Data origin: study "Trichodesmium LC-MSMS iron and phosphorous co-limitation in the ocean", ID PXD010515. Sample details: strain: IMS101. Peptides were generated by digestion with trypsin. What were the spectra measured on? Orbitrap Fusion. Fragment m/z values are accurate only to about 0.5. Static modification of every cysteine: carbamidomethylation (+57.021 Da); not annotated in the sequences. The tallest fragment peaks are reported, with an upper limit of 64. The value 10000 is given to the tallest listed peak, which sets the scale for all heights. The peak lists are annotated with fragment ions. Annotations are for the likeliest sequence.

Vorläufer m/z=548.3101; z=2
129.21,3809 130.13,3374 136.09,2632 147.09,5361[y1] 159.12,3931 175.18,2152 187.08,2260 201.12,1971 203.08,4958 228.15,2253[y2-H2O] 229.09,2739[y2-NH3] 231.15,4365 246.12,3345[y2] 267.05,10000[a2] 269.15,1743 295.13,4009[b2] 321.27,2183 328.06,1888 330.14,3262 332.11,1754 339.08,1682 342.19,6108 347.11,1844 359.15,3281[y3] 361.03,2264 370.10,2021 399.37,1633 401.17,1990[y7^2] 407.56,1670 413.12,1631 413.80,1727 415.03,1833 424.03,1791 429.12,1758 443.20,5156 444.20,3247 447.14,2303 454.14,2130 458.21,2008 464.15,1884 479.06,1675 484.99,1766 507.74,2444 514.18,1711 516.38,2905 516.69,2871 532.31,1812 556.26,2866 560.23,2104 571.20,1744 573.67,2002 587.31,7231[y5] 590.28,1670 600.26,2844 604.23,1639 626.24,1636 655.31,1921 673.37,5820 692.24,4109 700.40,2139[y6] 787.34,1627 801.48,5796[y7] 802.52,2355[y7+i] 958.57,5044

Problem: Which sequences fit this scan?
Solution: M[Oxidation]FTIDIIVK
Certainty: very high, 99%
Other contenders: none

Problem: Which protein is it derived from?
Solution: UPF0367 protein Tery_1229 (Tery_1229, Q116J4), residues 1 to 9.

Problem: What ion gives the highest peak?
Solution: At m/z 267.05 the ion is a2, which denotes the first 2 residues (MF), charge 1+, minus CO.

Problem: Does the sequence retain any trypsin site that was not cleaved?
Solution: The peptide contains none.